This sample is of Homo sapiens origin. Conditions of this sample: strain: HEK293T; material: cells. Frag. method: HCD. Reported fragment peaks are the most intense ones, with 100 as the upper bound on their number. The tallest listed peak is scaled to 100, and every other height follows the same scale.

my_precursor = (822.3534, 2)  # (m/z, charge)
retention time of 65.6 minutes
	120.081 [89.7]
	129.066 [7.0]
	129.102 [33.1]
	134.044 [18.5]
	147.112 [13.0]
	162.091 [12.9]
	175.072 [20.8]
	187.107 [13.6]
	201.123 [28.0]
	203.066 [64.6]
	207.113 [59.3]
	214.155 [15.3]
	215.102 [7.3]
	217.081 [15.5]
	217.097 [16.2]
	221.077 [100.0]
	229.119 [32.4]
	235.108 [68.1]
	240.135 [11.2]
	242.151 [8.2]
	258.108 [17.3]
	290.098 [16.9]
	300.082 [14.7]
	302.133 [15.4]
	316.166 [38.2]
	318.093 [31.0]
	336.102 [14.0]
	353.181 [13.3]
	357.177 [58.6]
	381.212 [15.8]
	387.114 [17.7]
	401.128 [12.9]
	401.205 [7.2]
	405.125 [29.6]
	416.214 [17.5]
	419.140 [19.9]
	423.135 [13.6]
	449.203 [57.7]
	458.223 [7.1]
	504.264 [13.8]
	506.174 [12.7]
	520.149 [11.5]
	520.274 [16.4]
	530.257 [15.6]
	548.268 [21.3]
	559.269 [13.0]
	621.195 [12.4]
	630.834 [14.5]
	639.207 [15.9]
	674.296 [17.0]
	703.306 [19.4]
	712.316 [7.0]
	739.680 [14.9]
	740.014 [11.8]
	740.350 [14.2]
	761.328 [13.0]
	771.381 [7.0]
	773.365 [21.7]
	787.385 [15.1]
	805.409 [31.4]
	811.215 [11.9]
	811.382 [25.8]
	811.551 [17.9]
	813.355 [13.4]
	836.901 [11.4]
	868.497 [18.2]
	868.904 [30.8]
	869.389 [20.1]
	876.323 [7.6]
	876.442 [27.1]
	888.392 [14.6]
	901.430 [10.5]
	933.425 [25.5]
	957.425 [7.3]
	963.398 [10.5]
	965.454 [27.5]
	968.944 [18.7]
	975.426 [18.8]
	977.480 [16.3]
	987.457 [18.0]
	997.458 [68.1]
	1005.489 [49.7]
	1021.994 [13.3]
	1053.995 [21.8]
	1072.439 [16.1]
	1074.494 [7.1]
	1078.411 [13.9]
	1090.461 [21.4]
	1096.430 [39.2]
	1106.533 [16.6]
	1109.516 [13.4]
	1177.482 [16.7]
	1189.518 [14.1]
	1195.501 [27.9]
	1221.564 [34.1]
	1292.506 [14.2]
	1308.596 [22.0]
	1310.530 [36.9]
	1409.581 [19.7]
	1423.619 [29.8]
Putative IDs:
#1 FSVDVKEAETDSDSD | very high
Modified residues: none; Molecular formula: C67H102N16O32; Matched intensity: 55%; Backbone bonds with an ion: 12 of 14; Protein match: U5 small nuclear ribonucleoprotein 200 kDa helicase (SNRNP200, O75643); Protein's organism: Homo sapiens; Neutral mass: 1642.692 Da; Residues whose order the peaks leave open: F1-S2, K6-E7
Matched peaks: 120.08 is imm. F, 134.04 is y1, 187.11 is int. SV, 203.07 is y2-H2O, 207.11 is a2, 215.10 is int. VD, 217.08 is int. TD, 217.10 is b2-H2O, 221.08 is y2, 235.11 is b2, 290.10 is int. SDS, 302.13 is int. SVD, 316.17 is b3-H2O, 318.09 is y3-H2O, 336.10 is y3, 401.21 is int. SVDV, 405.13 is y4-H2O, 419.14 is int. TDSD, 423.14 is y4, 449.20 is b4, 458.22 is int. KEAE, 520.15 is y5-H2O, 520.27 is a5, 530.26 is b5-H2O, 548.27 is b5, 621.20 is y6-H2O, 639.21 is y6, 703.31 is b13-H2O^2+, 712.32 is b13^2+, 787.39 is b7-H2O, 805.41 is b7, 813.36 is precursor-H2O^2+, 876.44 is b8, 1005.49 is b9, 1078.41 is y10-H2O, 1096.43 is y10, 1106.53 is b10, 1177.48 is y11-H2O, 1195.50 is y11, 1221.56 is b11, 1292.51 is y12-H2O, 1308.60 is b12, 1310.53 is y12, 1409.58 is y13, 1423.62 is b13